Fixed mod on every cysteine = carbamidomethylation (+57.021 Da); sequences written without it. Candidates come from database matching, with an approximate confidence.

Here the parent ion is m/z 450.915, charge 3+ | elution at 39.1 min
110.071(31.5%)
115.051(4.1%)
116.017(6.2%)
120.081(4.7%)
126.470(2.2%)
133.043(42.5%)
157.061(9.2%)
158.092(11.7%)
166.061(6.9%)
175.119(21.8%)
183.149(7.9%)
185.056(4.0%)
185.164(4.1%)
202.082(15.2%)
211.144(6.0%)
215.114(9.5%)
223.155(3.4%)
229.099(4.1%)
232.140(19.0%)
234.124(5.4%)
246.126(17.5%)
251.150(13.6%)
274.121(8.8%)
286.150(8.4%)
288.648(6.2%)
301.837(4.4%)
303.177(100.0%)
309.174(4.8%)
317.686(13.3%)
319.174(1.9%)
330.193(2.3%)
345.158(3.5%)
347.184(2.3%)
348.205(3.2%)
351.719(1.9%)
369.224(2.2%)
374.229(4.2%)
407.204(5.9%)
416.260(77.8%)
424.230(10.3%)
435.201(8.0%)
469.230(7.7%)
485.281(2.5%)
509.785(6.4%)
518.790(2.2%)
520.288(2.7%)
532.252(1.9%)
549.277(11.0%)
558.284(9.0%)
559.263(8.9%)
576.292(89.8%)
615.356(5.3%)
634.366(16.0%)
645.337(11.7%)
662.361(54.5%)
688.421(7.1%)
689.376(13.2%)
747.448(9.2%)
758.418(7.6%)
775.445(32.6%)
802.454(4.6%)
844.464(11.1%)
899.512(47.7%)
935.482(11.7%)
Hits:
- SNIHPLICIAGR: 99%
PTMs: only the fixed ones
Molecular formula: C58H99N19O16S
Explained intensity: 83%
Cleavages seen: 10 of 11
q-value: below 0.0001
Protein: Enoyl reductase (ER) domain-containing protein (SMACR_06438, A0A8S8ZKD0)
Residues: 173-184
Organism: Sordaria macrospora
Order not shown by the fragments: S1-N2
Interpreted peaks: y1 at 175.119 | y2 at 232.140 | y3 at 303.177 | y4 at 416.260 | y5 at 576.292 | y5^2 at 288.648 | y6 at 689.376 | y7 at 802.454 | y8 at 899.512 | y9^2 at 518.790 | b2 at 202.082 | b5 at 549.277 | b6 at 662.361 | b7 at 775.445 | b8 at 935.482 | y1-NH3 at 158.092 | y2-NH3 at 215.114 | y3-NH3 at 286.150 | y5-NH3 at 559.263 | b2-NH3 at 185.056 | b4-NH3 at 435.201 | b5-NH3 at 532.252 | b6-NH3 at 645.337 | b7-NH3 at 758.418 | a6 at 634.366 | a7 at 747.448 | internal PL-CO at 183.149 | internal PL at 211.144 | internal IH-CO at 223.155 | internal IC-CO at 246.126 | internal IH at 251.150 | internal IC at 274.121 | internal CIA at 345.158 | internal IHP at 348.205 | imm H at 110.071 | imm C(cam) at 133.043

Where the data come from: Taxonomy: Sordaria macrospora. Experimental condition: strain: R19027 (wild type); genotype: wild type; genome: PRJNA391581; material: mycelium; time: 7 days; medium: BMM liquid medium; method: trypsin digestion, pH 8. The protein sample was treated with trypsin for digestion.